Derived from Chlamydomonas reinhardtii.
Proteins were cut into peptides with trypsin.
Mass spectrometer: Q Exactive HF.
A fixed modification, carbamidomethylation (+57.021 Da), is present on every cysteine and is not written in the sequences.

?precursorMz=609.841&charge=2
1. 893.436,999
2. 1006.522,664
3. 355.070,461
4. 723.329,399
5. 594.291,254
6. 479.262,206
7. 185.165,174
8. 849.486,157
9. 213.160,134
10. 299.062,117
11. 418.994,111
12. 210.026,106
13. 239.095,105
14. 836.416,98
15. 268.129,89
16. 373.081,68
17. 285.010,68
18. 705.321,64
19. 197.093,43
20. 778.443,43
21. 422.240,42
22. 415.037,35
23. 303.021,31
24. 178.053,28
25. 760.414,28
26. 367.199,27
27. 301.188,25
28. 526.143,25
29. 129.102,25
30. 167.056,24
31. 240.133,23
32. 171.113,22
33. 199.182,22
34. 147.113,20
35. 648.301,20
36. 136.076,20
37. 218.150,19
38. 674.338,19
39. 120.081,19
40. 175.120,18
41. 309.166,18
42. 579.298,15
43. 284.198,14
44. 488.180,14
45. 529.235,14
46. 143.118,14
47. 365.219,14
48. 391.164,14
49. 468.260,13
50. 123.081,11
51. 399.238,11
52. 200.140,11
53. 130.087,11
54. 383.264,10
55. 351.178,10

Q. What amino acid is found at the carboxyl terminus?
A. Lysine, written K.

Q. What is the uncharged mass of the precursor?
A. Using (m/z − 1.00728) × 2, the mass is 1217.667 Da.

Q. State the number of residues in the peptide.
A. It contains 12 residues.

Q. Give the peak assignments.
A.
  147.113 y1 +K
  218.150 y2 +A
  365.219 y3 +F
  422.240 y4 +G
  479.262 y5 +G
  594.291 y6 +D
  723.329 y7 +E
  836.416 y8 +I
  893.436 y9 +G
  1006.522 y10 +L
  213.160 b2 +VL
  383.264 b4 +LG
  129.102 y1-H2O
  130.087 y1-NH3
  200.140 y2-H2O
  705.321 y7-H2O
  185.165 a2
  143.118 internal LG-CO
  171.113 internal LG
  284.198 internal LLG
  120.081 Imm-F

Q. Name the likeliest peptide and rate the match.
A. VLLGIEDGGFAK - secure, 99%

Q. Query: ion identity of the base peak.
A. m/z 893.436 corresponds to y9, i.e. the last 9 residues (GIEDGGFAK), charge 1+.